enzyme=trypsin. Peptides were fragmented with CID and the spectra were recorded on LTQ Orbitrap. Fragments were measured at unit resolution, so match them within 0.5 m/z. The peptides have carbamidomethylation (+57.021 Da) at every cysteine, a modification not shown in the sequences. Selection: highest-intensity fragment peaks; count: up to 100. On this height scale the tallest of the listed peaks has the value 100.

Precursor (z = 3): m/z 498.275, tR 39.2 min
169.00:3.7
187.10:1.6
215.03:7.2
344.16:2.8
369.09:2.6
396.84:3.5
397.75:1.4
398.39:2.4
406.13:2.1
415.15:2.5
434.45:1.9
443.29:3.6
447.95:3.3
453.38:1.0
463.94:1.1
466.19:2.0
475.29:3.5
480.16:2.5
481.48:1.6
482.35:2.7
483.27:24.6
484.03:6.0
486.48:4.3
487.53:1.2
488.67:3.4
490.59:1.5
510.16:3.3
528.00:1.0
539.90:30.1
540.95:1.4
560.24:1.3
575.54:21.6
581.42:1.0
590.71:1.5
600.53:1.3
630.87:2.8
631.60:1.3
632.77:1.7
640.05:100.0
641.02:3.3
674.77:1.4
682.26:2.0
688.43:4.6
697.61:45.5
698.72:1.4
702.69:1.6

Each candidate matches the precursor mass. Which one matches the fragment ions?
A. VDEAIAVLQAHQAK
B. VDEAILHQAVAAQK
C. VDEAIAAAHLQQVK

Answer: A (VDEAIAVLQAHQAK). Matched b and y fragment ions: 13 for A, 11 for B and 11 for C.

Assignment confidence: 99%
Peak identities: 215.03 (b2) | 344.16 (b3) | 398.39 (y7(2+)) | 415.15 (b4) | 447.95 (y8(2+)) | 483.27 (y4) | 510.16 (b5-H2O) | 539.90 (y10(2+)) | 575.54 (y11(2+)) | 640.05 (y12(2+)) | 697.61 (y13(2+))